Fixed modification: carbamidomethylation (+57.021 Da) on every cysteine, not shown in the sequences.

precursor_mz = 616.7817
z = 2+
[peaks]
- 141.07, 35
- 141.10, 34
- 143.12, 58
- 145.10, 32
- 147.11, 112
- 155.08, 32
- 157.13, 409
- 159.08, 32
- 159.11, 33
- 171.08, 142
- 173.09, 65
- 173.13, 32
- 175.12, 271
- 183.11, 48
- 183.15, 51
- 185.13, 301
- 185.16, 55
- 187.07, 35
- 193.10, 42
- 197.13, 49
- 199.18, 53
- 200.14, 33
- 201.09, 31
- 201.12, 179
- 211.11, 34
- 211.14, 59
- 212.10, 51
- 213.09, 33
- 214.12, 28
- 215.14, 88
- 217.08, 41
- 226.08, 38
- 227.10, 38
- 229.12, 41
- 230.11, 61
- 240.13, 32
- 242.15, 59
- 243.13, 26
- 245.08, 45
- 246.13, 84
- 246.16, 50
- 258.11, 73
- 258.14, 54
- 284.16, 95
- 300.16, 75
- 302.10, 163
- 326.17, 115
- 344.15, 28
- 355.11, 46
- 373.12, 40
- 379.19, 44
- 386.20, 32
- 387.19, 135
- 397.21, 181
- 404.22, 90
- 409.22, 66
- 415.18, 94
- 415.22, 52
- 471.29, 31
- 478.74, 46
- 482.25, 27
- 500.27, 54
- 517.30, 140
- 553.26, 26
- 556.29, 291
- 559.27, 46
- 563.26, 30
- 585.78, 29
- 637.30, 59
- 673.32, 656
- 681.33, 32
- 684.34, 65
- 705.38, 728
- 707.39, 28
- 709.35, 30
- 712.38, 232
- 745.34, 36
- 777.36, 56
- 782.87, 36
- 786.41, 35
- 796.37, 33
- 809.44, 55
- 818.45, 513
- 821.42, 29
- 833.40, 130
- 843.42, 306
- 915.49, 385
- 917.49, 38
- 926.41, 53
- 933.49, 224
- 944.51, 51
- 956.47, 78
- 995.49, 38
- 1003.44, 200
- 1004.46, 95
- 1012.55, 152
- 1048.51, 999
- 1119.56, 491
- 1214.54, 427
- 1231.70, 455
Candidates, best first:
- QTCMK[Formyl]FYAR - 40%
Labelled peaks:
y1 175.12
b2-18 212.10
b2-17 213.09
b2 230.11
y2 246.16
b3-17 373.12
y3 409.22
y4 556.29
y5 712.38
y6 843.42
y7 1003.44

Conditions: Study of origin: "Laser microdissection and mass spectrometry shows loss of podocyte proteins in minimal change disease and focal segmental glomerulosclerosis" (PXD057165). Species: Homo sapiens. Recorded for this sample: material: kidney glomeruli (laser-microdissected, FFPE biopsy); clinical group: membranous nephropathy. Proteolysis was carried out with trypsin. Instrument for these spectra: Q Exactive.